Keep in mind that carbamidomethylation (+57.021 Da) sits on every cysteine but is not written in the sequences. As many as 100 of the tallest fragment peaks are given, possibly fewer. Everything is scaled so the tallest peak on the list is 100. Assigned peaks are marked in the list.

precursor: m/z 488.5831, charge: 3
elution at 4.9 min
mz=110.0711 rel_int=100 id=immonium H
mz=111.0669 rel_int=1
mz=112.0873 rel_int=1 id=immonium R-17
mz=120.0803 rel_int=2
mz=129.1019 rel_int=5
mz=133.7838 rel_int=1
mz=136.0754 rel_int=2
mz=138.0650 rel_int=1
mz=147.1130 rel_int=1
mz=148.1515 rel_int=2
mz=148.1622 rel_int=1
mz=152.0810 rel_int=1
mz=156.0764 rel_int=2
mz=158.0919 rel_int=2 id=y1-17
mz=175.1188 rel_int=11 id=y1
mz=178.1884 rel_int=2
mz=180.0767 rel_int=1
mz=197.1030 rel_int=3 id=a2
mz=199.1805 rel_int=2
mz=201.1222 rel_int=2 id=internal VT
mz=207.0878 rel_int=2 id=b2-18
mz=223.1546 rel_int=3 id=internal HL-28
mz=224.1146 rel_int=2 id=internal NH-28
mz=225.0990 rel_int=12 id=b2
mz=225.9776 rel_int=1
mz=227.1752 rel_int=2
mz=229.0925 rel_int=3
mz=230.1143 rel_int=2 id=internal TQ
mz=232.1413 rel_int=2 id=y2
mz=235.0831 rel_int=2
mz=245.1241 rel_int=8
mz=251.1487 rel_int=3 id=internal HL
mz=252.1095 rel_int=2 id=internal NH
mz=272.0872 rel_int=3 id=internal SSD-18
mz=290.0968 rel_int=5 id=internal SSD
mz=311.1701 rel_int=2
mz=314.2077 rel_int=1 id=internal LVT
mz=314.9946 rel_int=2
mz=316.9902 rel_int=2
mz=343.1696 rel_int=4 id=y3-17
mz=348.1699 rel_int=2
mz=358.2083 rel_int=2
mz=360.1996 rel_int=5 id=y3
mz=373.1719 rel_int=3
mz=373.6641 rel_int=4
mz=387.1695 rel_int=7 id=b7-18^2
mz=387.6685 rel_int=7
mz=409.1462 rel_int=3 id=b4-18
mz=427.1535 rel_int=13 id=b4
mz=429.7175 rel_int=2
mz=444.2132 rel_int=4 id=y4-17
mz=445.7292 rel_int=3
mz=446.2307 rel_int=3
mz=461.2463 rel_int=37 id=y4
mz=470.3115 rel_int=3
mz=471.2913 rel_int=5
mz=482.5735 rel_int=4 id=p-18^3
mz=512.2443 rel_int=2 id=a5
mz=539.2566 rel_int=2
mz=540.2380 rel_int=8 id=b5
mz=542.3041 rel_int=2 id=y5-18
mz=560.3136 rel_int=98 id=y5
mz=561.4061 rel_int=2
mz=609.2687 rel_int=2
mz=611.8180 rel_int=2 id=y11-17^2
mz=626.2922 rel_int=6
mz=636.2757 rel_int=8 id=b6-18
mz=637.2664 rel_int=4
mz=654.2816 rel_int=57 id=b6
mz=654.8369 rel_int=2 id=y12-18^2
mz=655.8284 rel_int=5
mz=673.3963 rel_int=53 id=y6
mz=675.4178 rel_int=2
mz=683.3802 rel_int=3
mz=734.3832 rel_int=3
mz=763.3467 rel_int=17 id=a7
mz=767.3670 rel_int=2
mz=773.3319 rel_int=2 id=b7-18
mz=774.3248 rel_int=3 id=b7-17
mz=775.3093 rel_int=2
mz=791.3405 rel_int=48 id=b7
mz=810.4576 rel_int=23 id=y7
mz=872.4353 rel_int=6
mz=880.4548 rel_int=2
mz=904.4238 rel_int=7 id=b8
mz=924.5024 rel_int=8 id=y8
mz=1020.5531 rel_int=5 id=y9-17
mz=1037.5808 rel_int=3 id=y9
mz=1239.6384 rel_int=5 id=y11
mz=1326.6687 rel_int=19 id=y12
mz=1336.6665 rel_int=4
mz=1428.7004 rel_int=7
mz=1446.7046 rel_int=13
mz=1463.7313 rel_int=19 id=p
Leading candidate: HSSDINHLVTQGR, 99%
Modifications: none; Elemental formula: C60H98N22O21; Monoisotopic mass: 1462.7277 Da; Mass error: -0.1 ppm; Intensity explained: 81%; Precursor neutral mass: 1462.727 Da

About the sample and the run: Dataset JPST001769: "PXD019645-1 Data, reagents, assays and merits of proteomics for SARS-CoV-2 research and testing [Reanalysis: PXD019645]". Cell line proteomes, likely fractionated for deep coverage and in part stable isotope labelled; LC-MS/MS on Orbitrap Fusion Lumos; reprocessed with MaxQuant. Digestion: trypsin. The measurements were made on Orbitrap Fusion Lumos.